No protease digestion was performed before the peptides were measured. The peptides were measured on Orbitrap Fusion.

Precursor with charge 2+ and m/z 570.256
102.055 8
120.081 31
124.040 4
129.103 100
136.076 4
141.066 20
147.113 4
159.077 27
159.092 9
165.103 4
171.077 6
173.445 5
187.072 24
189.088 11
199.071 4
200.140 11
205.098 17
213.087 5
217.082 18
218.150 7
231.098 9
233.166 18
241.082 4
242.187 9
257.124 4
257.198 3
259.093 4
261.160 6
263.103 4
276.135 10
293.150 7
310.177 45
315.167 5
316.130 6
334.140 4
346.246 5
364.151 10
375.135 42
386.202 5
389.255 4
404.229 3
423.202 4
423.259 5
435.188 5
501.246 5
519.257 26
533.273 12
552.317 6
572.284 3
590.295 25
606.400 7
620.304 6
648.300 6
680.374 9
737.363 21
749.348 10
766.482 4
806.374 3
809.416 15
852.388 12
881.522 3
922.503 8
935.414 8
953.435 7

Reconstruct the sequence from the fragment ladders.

At charge 2+, a precursor m/z of 570.256 gives a neutral mass of 1138.497 Da.

y ladder as read from the C-terminus, with water plus a proton (19.018) as the base:
y1 205.098: +186.080 = W
y2 334.140: +129.042 = E
y4 519.257: +185.117 = a gap that fits G + K (order open)
y5 590.295: +71.038 = A
y6 737.363: +147.068 = F
y7 852.388: +115.025 = D
y8 953.435: +101.047 = T
From the final y ion to the full peptide (MH+): 186.07 = a gap that fits W, or A + D, or E + G (order open)

From the N-terminus, the b series, with one proton (1.007) as its origin:
b(n) 187.072: +186.065 = a gap that fits W, or A + D, or E + G (order open)
b(n) 749.348: +562.276 = a gap, not read here
b(n) 806.374: +57.026 = G
b(n) 935.414: +129.040 = E
MH+ minus water minus the last b ion: 186.08 = W

Given the precursor mass, the b ion at 749.348 and the y ion at 519.257 break bonds that are 128.09 apart: K

Combined: {186.065}TDFAKGEW. These steps give only the mass of each gap.

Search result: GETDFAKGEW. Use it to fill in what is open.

186.065 = GE (calculated 186.064)
The whole peptide comes to 1138.493 Da, against 1138.497 measured.

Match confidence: near certain
Marked peaks: 102.06 is imm(E), 120.08 is imm(F), 159.08 is a2, 159.09 is imm(W), 187.07 is b2, 205.10 is y1, 315.17 is KGE internal, 316.13 is y2-H2O, 334.14 is y2, 364.15 is TDF internal, 386.20 is AKGE internal, 404.23 is FAKG internal, 435.19 is TDFA internal, 501.25 is y4-H2O, 519.26 is y4, 572.28 is y5-H2O, 590.30 is y5, 737.36 is y6, 749.35 is b7, 806.37 is b8, 852.39 is y7, 935.41 is b9, 953.44 is y8